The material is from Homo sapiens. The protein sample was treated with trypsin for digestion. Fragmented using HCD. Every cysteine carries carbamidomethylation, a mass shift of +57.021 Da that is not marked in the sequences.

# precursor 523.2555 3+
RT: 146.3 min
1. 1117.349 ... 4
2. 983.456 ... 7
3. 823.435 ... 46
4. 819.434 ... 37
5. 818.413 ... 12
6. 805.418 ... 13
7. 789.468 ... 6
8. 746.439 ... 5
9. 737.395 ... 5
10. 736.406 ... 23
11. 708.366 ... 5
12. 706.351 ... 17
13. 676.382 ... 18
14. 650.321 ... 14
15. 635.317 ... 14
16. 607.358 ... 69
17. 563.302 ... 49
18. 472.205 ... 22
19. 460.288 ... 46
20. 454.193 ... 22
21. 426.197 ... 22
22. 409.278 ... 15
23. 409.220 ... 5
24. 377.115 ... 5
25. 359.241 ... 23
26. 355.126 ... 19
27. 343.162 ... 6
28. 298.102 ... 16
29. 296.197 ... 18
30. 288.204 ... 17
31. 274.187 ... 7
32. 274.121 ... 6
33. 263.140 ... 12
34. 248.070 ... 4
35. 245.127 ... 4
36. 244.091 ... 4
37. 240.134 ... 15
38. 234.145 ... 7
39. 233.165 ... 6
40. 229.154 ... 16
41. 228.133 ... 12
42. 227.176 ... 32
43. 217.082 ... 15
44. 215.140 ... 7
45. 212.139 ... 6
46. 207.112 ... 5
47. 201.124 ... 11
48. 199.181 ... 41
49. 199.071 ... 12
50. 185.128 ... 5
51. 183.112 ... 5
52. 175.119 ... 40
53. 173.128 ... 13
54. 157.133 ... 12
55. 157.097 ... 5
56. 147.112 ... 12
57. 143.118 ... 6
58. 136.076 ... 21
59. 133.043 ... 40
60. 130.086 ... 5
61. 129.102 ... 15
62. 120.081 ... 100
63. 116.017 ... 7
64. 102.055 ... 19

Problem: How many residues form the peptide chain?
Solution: It has 14 residues.

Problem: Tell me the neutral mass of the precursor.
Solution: First m/z − 1.00728, then × 3: 1566.745 Da.

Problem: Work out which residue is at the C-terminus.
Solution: Arginine, i.e. R.

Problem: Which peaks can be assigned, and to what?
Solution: 175.119 -> y1 +R, 288.204 -> y2 +L, 359.241 -> y3 +A, 460.288 -> y4 +T, 607.358 -> y5 +F, 736.406 -> y6 +E, 823.435 -> y7 +S, 983.456 -> y8 +C, 472.205 -> b5, 805.418 -> y7-H2O, 298.102 -> b3-H2O, 355.126 -> b4-H2O, 454.193 -> b5-H2O, 102.055 -> a1, 217.082 -> a2, 129.102 -> int. GV-CO, 157.097 -> int. GV, 157.133 -> int. AL-CO, 185.128 -> int. AL, 228.133 -> int. AGV, 248.070 -> int. CS, 274.121 -> int. IC, 343.162 -> int. DAGV, 377.115 -> int. CSE, 120.081 -> Imm-F, 133.043 -> Imm-C(cam)

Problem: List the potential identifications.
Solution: EDAGVICSEFTALR - 99%

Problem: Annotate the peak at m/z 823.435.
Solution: The ion y7 accounts for m/z 823.435: the last 7 residues (SEFTALR), charge 1+.